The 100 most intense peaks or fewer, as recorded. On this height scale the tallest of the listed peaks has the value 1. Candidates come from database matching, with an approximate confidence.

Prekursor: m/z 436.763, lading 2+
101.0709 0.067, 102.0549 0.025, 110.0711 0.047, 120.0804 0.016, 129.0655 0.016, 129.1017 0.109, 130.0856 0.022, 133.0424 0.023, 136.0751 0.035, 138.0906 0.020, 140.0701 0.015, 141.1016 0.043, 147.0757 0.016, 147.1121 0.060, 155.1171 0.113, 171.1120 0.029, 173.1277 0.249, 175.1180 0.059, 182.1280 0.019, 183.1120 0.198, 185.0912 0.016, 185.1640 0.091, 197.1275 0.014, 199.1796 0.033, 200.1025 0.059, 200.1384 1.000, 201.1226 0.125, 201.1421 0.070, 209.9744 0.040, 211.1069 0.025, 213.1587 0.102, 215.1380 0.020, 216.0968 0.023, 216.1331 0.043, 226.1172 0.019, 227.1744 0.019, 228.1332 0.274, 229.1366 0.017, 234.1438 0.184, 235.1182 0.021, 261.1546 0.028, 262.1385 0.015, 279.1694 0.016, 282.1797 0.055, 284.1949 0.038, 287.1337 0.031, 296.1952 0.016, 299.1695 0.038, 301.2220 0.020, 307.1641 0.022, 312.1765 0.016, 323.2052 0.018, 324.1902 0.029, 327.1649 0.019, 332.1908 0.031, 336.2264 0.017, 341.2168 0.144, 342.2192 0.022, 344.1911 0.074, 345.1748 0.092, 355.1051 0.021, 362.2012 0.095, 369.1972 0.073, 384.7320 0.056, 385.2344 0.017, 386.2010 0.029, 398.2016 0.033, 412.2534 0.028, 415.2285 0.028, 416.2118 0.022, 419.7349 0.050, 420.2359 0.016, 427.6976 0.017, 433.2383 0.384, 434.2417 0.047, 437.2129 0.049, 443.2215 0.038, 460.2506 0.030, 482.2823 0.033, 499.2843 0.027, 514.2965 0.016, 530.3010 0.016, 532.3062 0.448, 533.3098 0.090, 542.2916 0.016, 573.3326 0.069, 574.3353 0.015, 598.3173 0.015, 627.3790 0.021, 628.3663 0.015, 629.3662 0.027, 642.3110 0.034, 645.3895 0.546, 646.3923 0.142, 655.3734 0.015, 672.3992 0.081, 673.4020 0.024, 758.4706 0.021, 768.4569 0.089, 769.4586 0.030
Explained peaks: immonium Q (101.07), y1-H2O (129.10), y1-NH3 (130.09), y1 (147.11), int(VA) (171.11), int(LV-CO) (185.16), int(LL-CO) (199.18), int(AQ) (200.10), a2 (200.14), a2 M+1 (201.14), b2-NH3 (211.11), int(LV) (213.16), int(QS) (216.10), y2-H2O (216.13), int(LL) (227.17), b2 (228.13), b2 M+1 (229.14), y2 (234.14), int(LVA) (284.19), int(AQS) (287.13), int(VAQ) (299.17), b3-H2O (323.21), b3-NH3 (324.19), b3 (341.22), b3 M+1 (342.22), y3-H2O (344.19), y3-NH3 (345.17), y3 (362.20), int(VAQS) (386.20), int(LVAQ) (412.25), y4-H2O (415.23), y4-NH3 (416.21), y4 (433.24), y4 M+1 (434.24), y5-H2O (514.30), y5 (532.31), y5 M+1 (533.31), y6-H2O (627.38), y6-NH3 (628.37), y6 (645.39), y6 M+1 (646.39), y7 (758.47)
Peptide: NLLVAQSK - 99%
Elemental formula: C38H69N11O12
Calculated mass: 871.5127 Da
Explained intensity: 67%
Protein match: Major antigen-like (LOC116302485, A0A6P8ILG1)
Observed mass: 871.511 Da

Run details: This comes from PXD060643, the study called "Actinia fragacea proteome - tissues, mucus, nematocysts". The origin of the sample is Actinia fragacea. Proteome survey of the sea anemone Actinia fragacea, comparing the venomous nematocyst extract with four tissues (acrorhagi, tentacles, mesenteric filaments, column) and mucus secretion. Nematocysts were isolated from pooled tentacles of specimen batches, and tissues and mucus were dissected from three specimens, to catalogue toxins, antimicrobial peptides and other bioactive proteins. The enzyme used for digestion was trypsin. Acquisition details: instrument Q Exactive HF, fragmentation HCD.